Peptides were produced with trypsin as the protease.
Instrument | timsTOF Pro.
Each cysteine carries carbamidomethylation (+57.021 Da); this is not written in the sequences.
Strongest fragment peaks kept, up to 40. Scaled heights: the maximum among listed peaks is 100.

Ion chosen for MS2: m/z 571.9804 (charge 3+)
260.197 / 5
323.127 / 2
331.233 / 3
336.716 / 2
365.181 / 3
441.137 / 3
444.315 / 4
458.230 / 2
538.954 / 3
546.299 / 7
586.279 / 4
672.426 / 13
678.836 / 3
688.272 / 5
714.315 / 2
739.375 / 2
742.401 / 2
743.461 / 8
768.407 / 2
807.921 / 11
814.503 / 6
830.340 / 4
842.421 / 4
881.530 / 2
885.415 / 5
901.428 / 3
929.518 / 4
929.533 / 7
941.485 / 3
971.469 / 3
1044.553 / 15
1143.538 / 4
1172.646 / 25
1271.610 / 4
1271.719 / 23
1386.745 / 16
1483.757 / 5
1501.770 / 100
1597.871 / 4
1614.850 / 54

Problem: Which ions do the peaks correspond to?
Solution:
260.197 → y2 +IK
331.233 → y3 +A
444.315 → y4 +I
672.426 → y6 +VE
336.716 → y6++
743.461 → y7 +A
814.503 → y8 +A
929.533 → y9 +N[+0.9840]
1044.553 → y10 +D
1172.646 → y11 +K
1271.719 → y12 +V
1386.745 → y13 +D
1501.770 → y14 +D
1614.850 → y15 +L
807.921 → y15++
538.954 → y15+++
971.469 → b9
1483.757 → y14-H2O

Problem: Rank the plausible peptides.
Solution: VLDDVKDN[+0.9840]AAVEIAIK [99%]